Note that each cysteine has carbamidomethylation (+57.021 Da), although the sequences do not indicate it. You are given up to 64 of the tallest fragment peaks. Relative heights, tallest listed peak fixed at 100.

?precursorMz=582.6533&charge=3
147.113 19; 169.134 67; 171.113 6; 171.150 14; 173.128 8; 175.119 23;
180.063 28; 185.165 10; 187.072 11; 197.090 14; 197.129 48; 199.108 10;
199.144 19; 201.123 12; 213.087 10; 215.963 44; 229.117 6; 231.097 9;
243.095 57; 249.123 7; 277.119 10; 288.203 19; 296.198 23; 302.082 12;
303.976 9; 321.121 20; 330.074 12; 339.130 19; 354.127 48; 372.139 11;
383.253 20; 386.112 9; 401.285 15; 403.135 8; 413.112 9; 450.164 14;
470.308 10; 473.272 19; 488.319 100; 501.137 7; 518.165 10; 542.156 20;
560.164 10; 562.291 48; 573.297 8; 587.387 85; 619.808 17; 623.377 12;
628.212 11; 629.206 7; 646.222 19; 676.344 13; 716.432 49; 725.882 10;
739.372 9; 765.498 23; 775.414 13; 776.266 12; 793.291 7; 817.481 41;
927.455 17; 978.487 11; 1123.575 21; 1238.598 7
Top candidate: PVVVLDPVSTHEPQTK
Confidence: 0.99
Elemental formula: C78H128N20O25 | Mass error: +1.2 ppm | Matched intensity: 26% | Cleavages seen: 9 of 15 | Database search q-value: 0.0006 | Protein match: Shootin-1 (SHTN1, A0A3Q1MCX8)
Fragment annotation: y1 at 147.113, y4 at 473.272, y6 at 739.372, y8 at 927.455, y10 at 1123.575, y10²⁺ at 562.291, y11 at 1238.598, y11²⁺ at 619.808, y12²⁺ at 676.344, y13²⁺ at 725.882, y14²⁺ at 775.414, b2 at 197.129, b3 at 296.198, b6 at 623.377, a2 at 169.134

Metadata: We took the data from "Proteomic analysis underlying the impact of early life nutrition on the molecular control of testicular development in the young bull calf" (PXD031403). The analysed material came from Bos taurus. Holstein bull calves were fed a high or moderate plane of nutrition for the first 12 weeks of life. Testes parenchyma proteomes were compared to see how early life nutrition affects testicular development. Protease used: trypsin. Instrument: Q Exactive; fragmentation: HCD.